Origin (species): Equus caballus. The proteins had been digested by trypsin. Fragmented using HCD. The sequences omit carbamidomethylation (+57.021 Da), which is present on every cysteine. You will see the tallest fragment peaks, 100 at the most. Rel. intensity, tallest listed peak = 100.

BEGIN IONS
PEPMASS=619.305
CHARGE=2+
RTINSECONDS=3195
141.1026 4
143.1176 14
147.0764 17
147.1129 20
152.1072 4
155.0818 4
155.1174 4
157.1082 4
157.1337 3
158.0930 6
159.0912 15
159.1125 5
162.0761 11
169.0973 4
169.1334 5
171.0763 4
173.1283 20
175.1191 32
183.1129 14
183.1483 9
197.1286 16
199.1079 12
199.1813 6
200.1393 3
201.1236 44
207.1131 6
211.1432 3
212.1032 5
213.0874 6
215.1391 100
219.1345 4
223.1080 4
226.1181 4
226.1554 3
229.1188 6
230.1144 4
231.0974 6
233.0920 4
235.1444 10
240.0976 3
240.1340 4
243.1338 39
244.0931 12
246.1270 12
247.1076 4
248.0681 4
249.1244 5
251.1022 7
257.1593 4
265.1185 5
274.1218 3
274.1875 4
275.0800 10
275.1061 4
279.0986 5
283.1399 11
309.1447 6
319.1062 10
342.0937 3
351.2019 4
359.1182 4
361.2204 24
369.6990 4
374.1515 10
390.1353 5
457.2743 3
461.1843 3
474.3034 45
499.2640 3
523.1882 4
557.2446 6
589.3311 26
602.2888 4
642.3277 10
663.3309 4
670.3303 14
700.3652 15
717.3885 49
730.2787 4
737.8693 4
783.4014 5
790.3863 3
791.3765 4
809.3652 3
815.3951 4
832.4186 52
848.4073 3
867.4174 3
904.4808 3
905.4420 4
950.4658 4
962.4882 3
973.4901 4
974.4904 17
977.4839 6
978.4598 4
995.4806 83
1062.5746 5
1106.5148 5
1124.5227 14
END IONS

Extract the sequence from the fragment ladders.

Precursor m/z = 619.305, charge = 2+, neutral mass = 1236.595 Da.

y ions, from the C-terminus, starting at water plus a proton (19.018):
y1 175.1191: +156.1013 = R
y2 274.1875: +99.0684 = V
y3 361.2204: +87.0329 = S
y4 474.3034: +113.0830 = L/I
y5 589.3311: +115.0277 = D
y6 717.3885: +128.0574 = Q
y7 832.4186: +115.0301 = D
y8 995.4806: +163.0620 = Y
y9 1124.5227: +129.0421 = E
Subtract the last y ion from the whole peptide (MH+): 113.08 = L/I

It matches LEYDQDLSVR, which is 1236.599 Da by calculation. Telling L from I takes more than these masses.

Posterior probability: 0.99
Annotated peaks: y1-H2O at 157.11 | y1-NH3 at 158.09 | internal LS-CO at 173.13 | y1 at 175.12 | internal LS-H2O at 183.11 | internal LS at 201.12 | a2 at 215.14 | internal DL at 229.12 | b2 at 243.13 | internal DQ at 244.09 | internal YD-CO at 251.10 | y2-NH3 at 257.16 | y2 at 274.19 | internal YD at 279.10 | internal DQD at 359.12 | y3 at 361.22 | y4-NH3 at 457.27 | y4 at 474.30 | y5 at 589.33 | y6-NH3 at 700.37 | y6 at 717.39 | y7-NH3 at 815.40 | y7 at 832.42 | y8-NH3 at 978.46 | y8 at 995.48 | y9-H2O at 1106.51 | y9 at 1124.52